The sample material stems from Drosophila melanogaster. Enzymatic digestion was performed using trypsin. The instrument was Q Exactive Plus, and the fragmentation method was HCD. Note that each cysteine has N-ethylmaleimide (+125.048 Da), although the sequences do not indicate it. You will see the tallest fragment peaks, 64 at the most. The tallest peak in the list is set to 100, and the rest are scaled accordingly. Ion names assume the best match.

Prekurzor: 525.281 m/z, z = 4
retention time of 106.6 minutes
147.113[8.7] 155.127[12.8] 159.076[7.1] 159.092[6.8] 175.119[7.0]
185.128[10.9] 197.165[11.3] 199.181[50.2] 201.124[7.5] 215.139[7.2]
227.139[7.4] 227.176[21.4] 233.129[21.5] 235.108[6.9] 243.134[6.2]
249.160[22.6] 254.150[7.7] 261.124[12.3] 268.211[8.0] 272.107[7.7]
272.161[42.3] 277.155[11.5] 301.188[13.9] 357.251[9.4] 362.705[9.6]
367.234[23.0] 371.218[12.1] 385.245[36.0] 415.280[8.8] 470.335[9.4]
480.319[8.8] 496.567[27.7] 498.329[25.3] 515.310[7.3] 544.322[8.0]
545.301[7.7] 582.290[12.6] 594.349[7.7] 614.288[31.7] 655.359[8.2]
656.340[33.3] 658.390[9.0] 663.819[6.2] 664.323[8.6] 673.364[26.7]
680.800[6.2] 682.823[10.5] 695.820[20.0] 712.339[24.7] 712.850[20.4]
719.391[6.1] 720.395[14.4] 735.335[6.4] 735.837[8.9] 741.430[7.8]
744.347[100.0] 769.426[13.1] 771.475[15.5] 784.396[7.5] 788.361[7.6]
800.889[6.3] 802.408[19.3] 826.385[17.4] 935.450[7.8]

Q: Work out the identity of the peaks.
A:
- 147.113: y1 +K
- 301.188: y3 +PG
- 594.349: y5 +HR
- 614.288: y10^2
- 695.820: y11^2 +Y
- 744.347: y12^2 +P
- 496.567: y12^3
- 800.889: y13^2 +I
- 227.176: b2 +LI
- 385.245: b4 +SA
- 498.329: b5 +L
- 582.290: y10-64^2
- 663.819: y11-64^2
- 735.335: y12-18^2
- 735.837: y12-17^2
- 367.234: b4-18
- 480.319: b5-18
- 199.181: a2
- 357.251: a4
- 470.335: a5
- 159.076: int SA
- 185.128: int AL
- 201.124: int IS
- 233.129: int PY-28
- 254.150: int ISA-18
- 261.124: int PY
- 272.161: int ISA
- 159.092: immonium W
- 664.323: y11-64^2 13C

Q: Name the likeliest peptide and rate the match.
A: LISALIPYWDM(ox)ANHRPGK [0.99]